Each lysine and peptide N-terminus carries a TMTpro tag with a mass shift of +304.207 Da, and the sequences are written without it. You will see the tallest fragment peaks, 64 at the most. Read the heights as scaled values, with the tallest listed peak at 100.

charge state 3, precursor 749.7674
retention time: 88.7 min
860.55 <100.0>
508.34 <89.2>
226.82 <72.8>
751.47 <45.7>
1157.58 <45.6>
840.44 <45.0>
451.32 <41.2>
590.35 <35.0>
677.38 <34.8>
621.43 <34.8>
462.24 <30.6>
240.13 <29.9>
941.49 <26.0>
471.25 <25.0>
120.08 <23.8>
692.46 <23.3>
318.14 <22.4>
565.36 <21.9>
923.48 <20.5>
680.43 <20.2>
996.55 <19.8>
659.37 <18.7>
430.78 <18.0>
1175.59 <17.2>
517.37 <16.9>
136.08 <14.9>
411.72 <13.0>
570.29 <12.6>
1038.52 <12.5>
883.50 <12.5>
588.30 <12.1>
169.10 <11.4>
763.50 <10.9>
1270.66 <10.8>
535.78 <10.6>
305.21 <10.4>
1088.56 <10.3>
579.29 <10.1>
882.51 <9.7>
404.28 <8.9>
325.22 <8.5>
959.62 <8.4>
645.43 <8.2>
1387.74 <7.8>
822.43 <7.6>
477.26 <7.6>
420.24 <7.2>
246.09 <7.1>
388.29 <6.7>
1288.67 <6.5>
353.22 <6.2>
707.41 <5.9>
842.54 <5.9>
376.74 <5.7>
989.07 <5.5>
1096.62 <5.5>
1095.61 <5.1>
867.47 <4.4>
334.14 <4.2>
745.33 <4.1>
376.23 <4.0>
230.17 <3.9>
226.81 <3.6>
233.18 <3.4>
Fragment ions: 451.32 is y1 | 508.34 is y2 | 621.43 is y3 | 692.46 is y4 | 763.50 is y5 | 860.55 is y6 | 430.78 is y6++ | 959.62 is y7 | 420.24 is b1 | 477.26 is b2 | 590.35 is b3 | 677.38 is b4 | 840.44 is b5 | 941.49 is b6 | 1088.56 is b7 | 1175.59 is b8 | 1288.67 is b9 | 1387.74 is b10 | 659.37 is b4-H2O | 822.43 is b5-H2O | 923.48 is b6-H2O | 1157.58 is b8-H2O | 1270.66 is b9-H2O | 169.10 is internal PA | 240.13 is internal PAA | 353.22 is internal PAAL | 120.08 is imm. F | 136.08 is imm. Y | 305.21 is cleaved tag
Best match: DGISYTFSIVPAALGK
Confidence: confident, 99%
Formula: C92[13C]14H169N19[15N]4O29 | Monoisotopic mass: 2246.2808 Da | Matched intensity: 61% | Bonds covered: 15 of 15 | Residues whose order the peaks leave open: none

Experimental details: Protein cleavage by trypsin. Spectra were acquired on Orbitrap Fusion Lumos.